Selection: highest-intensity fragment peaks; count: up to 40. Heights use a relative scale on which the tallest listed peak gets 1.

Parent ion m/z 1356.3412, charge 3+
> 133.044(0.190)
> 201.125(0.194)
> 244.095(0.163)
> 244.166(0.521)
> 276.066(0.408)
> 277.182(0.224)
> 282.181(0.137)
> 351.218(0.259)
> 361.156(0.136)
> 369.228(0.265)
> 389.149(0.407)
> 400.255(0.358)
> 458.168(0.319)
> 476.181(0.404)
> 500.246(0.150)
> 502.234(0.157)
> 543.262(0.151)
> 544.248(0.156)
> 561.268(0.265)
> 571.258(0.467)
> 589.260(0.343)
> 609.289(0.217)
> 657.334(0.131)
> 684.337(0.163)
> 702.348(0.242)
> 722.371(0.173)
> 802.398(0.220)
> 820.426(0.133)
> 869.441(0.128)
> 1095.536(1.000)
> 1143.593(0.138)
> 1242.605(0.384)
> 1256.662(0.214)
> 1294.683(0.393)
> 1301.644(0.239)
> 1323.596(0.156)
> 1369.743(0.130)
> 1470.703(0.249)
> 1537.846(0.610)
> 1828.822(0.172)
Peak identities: y_2+ +PK at 244.166; y_7+ at 802.398; y_10+ +DLL at 1143.593; y_11+ +L at 1256.662; y_12+ +I at 1369.743; y_14+ +PA at 1537.846; b_2+ +SL at 201.125; b_3+ +C[+57.0215] at 361.156; b_4+ +D at 476.181; b_5+ +I at 589.260; b_6+ +L at 702.348; b_4-H2O+ at 458.168; b_5-H2O+ at 571.258; b_6-H2O+ at 684.337; a_5+ at 561.268; int PAI at 282.181; int LC[+57.0215]D at 389.149; int LC[+57.0215]DI at 502.234; immonium C(cam) at 133.044
Rank 1: SLC[+57.0215]DILPDTVTAQC[+57.0215]HDVVDQYVPAILDLLSENLDPK
Match probability: 90%
Alternatives: n/a
Molecular formula: C177H284N44O61S2
Cleavages seen: 11 of 35
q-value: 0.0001
Measured neutral mass: 4066.002 Da
Likely co-fragmented peptide: SLGQNPTEAELQDMINEVDADGNGTIDFPEFLTMMAR (3+, m/z 1357.29): b_5+ at 500.246; y_5+ at 609.289; y_6+ at 722.371; y_7+ at 869.441; y_9+ at 1095.536; y_10+ at 1242.605; y_12+ at 1470.703

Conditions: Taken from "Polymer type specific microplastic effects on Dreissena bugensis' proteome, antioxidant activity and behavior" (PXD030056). In terms of species, the sample is from Dreissena rostriformis bugensis. The sample: material: digestive gland. Enzyme used for proteolysis: trypsin. Source instrument: Q Exactive HF-X.